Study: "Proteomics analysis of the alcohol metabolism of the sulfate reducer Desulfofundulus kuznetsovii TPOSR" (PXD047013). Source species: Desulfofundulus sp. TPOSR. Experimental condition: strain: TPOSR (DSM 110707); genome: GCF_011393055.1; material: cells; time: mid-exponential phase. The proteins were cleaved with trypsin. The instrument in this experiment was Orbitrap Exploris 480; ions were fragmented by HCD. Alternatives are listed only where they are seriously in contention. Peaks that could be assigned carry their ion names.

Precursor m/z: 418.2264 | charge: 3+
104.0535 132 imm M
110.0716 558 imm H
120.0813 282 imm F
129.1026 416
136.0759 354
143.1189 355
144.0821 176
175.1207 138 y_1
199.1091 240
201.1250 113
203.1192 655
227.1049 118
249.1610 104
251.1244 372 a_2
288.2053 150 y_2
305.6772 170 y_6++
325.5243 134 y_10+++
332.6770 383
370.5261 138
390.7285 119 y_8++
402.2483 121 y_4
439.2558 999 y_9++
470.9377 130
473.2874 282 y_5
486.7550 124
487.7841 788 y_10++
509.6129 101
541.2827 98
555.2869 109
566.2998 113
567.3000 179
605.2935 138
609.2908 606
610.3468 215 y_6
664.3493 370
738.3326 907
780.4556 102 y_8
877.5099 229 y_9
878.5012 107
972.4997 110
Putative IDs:
1) FMPPGIHAGGLR [99%]
Theoretical neutral mass: 1251.6546 Da
Precursor mass error: +2.2 ppm
Intensity explained: 44%
Bonds covered: 8 of 11
Measured neutral mass: 1251.657 Da
Cleavage: one end was not made by the enzyme
Residues whose order the peaks leave open: F1-M2, G5-I6